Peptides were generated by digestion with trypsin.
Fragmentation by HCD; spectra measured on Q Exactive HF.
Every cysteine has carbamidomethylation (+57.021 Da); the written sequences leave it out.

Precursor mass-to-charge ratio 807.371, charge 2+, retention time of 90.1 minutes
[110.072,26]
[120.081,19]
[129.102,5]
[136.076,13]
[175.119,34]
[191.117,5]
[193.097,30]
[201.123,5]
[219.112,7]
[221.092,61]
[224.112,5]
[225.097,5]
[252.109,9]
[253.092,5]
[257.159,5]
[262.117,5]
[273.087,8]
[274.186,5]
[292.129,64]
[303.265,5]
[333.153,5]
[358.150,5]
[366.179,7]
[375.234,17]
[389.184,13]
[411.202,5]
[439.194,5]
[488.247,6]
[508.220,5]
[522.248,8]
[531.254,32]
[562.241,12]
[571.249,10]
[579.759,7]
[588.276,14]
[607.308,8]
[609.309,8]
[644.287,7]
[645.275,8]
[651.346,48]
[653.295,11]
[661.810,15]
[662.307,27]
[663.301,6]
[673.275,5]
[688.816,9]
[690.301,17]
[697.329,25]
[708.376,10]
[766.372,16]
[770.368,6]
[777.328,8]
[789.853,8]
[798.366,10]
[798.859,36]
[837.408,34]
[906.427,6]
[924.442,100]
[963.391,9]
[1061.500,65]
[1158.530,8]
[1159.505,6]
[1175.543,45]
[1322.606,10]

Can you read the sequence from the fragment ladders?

Precursor (2+) at m/z 807.371: neutral mass 1612.727 Da.

From a start of water plus a proton (19.018), the y ions read from the C-terminal end:
y1 175.119: +156.101 = R
y2 274.186: +99.067 = V
y3 375.234: +101.048 = T
y5 651.346: +276.112 = a gap consistent with E + F
y6 766.372: +115.026 = D
y7 837.408: +71.036 = A
y8 924.442: +87.034 = S
y9 1061.500: +137.058 = H
y10 1175.543: +114.043 = N
y11 1322.606: +147.063 = F
The gap from the last y ion to the whole peptide (MH+) is 291.13, which corresponds to a gap consistent with Q + Y

b series, N-terminal end first, starting from the mass of a proton (1.007):
b2 221.092: +220.085 = a gap consistent with G + Y
b3 292.129: +71.037 = A
b4 439.194: +147.065 = F
b6 690.301: +251.107 = a gap consistent with H + N
b7 777.328: +87.027 = S
b? 963.391: +186.063 = a gap consistent with W, or A + D, or E + G

From these steps alone: <gap 220.085>AFNHSAD<gap 276.112>TVR.

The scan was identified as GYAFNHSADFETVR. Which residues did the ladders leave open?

220.085 = GY (calculated 220.085)
276.112 = FE (calculated 276.111)
Its calculated mass is 1612.727 Da, and the precursor gives 1612.727.

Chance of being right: 0.99
Labelled peaks: 924.442 is y8 | 1061.500 is y9 | 292.129 is b3 | 221.092 is b2 | 651.346 is y5 | 1175.543 is y10 | 798.859 is prec-NH3^2+ | 175.119 is y1 | 837.408 is y7 | 531.254 is y9^2+ | 193.097 is a2 | 662.307 is a6 | 110.072 is imm. H | 697.329 is y12^2+ | 120.081 is imm. F | 375.234 is y3 | 690.301 is b6 | 766.372 is y6 | 661.810 is y11^2+ | 588.276 is y10^2+ | 136.076 is imm. Y | 653.295 is y11-NH3^2+ | 798.366 is prec-H2O^2+ | 1322.606 is y11 | 963.391 is b9 | 252.109 is int NH | 688.816 is y12-NH3^2+ | 777.328 is b7 | 522.248 is y9-H2O^2+ | 219.112 is int AF | 579.759 is y10-NH3^2+ | 906.427 is y8-H2O | 257.159 is y2-NH3 | 225.097 is int HS | 333.153 is int AFN | 262.117 is int FN | 411.202 is a4 | 191.117 is int AF-CO | 224.112 is int NH-CO | 274.186 is y2 | 201.123 is int TV | 439.194 is b4 | 673.275 is b6-NH3